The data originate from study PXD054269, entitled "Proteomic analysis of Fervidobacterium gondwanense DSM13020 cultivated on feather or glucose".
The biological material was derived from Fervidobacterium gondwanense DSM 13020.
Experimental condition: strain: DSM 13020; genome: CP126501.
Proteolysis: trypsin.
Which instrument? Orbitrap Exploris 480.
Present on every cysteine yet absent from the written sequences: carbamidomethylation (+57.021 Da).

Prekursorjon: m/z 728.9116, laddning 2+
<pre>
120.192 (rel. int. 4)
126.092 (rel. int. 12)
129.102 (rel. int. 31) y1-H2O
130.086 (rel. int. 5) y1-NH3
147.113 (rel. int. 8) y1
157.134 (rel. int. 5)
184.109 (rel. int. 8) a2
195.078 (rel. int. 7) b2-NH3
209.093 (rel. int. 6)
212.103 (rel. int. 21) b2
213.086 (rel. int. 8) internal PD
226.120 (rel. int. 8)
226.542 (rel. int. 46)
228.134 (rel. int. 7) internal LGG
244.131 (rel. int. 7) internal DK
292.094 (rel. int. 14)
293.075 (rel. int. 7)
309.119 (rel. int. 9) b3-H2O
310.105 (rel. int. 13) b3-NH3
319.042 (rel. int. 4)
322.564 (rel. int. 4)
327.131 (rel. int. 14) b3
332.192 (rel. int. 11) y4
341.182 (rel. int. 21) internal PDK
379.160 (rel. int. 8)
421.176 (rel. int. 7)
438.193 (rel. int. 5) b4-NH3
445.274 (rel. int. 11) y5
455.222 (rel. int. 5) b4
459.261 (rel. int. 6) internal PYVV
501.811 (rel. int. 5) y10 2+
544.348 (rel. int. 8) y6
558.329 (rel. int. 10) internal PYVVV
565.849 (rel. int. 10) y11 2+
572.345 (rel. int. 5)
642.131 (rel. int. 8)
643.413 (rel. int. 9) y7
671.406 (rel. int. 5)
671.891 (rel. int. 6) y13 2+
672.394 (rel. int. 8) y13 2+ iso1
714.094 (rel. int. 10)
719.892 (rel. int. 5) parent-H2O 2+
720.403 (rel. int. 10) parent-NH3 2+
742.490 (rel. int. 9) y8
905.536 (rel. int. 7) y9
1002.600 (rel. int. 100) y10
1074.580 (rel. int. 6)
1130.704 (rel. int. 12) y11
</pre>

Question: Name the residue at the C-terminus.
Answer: Lysine (K)

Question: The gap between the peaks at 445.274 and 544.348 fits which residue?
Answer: It works out to 99.074, which fits valine (V) (residue mass 99.068).

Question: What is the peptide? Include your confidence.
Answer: NPDKPYVVVLGGAK (firm)

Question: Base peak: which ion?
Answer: The signal at m/z 1002.600 corresponds to y10, namely the last 10 residues (PYVVVLGGAK), charge 1+.